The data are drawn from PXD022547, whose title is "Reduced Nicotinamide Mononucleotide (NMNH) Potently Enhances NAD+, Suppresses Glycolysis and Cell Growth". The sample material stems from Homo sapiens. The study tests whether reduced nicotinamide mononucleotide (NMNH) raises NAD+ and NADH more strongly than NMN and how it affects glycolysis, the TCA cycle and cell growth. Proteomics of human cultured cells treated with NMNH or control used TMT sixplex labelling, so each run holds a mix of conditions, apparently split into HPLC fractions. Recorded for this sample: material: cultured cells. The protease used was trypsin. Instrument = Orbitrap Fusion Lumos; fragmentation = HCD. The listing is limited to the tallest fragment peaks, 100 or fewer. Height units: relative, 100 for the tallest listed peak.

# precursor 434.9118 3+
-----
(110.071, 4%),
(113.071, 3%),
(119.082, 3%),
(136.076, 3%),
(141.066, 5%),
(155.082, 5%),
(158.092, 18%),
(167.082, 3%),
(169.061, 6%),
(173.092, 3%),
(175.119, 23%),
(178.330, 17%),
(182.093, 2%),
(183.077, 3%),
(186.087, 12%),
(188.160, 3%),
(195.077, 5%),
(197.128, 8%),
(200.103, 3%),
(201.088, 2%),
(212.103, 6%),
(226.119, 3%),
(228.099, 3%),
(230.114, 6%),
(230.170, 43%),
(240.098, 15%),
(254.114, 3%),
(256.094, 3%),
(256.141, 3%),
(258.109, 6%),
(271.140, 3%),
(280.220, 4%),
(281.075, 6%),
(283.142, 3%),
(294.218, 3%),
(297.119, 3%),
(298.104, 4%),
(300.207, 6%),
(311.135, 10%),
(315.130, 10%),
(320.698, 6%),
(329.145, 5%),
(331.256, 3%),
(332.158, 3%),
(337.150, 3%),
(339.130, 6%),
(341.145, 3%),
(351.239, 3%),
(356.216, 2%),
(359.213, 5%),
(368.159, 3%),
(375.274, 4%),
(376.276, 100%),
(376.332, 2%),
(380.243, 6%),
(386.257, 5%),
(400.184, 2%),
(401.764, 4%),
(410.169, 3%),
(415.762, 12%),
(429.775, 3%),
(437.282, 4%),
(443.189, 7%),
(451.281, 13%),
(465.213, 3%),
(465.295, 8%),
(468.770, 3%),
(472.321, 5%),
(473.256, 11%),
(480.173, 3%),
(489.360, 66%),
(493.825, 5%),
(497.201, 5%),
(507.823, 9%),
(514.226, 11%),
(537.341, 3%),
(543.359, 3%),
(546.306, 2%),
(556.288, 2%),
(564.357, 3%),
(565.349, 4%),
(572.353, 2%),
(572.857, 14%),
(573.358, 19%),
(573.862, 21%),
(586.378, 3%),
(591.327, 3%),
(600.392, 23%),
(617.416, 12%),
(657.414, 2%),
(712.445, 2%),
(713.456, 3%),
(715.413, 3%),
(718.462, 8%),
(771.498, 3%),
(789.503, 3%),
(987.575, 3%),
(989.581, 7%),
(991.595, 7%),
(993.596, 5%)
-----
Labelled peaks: a2 (158.092); b2-NH3 (169.061); b2 (186.087); whole tag (230.170); int. QAA (271.140); b3-H2O (297.119); b3-NH3 (298.104); int. AEQ-H2O (311.135); b3 (315.130); int. AEQ (329.145); y1 (376.276); int. AEQA (400.184); b4 (443.189); y2 (489.360); b5-NH3 (497.201); b5 (514.226); y3-NH3 (600.392); y3 (617.416); y4 (718.462); y5-H2O (771.498); y5 (789.503)
Top hit: NAEQAATQLK[TMT6plex] 99%
Modified residues: a TMT 6/10/11-plex tag on K10 | Molecular formula: C52[13C]4H96N15[15N]O19 | Calculated monoisotopic mass: 1301.7142 Da | Error: -0.5 ppm | Cleavages seen: 8 of 9 | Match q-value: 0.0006 | Organism: Homo sapiens | Measured neutral mass: 1301.714 Da | Order not shown by the fragments: N1-A2